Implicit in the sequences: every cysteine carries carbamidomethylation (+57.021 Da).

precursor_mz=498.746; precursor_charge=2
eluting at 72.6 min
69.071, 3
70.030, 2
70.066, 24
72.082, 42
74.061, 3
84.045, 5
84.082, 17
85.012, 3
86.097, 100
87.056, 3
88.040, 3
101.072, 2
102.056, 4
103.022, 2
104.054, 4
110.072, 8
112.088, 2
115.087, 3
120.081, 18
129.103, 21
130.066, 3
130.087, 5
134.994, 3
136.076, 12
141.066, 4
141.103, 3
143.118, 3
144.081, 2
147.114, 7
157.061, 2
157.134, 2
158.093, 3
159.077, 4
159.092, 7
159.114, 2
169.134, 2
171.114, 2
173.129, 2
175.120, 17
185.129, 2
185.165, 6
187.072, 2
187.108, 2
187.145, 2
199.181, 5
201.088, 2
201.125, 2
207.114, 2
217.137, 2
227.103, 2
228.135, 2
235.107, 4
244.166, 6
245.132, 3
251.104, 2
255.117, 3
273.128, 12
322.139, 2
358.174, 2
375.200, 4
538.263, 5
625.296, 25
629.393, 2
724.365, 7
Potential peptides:
1) [Formyl]-MLVSYAER - 85%
Molecular formula: C43H69N11O14S
Calculated monoisotopic mass: 995.4746 Da
Bonds covered: 5 of 7
Annotation: 86.097 [immonium L/I], 72.082 [immonium V], 625.296 [y5], 175.120 [y1], 136.076 [immonium Y], 273.128 [b2], 724.365 [y6], 84.045 [immonium E-H2O], 538.263 [y4], 104.054 [immonium M], 235.107 [int(YA)], 102.056 [immonium E], 375.200 [y3], 245.132 [a2], 255.117 [b2-H2O], 158.093 [y1-NH3], 112.088 [immonium R-NH3], 358.174 [y3-NH3], 207.114 [int(YA-CO)], 159.114 [int(VS-CO)], 201.088 [int(AE)], 187.108 [int(VS)], 322.139 [int(SYA)], 251.104 [int(SY)]

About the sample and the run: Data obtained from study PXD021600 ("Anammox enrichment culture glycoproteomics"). Species in the dataset: Candidatus Kuenenia stuttgartensis and Candidatus Brocadia sapporoensis. Sample details: material: enrichment culture biomass. Protease for the digest: trypsin. Spectra were acquired by HCD fragmentation; the instrument was Q Exactive.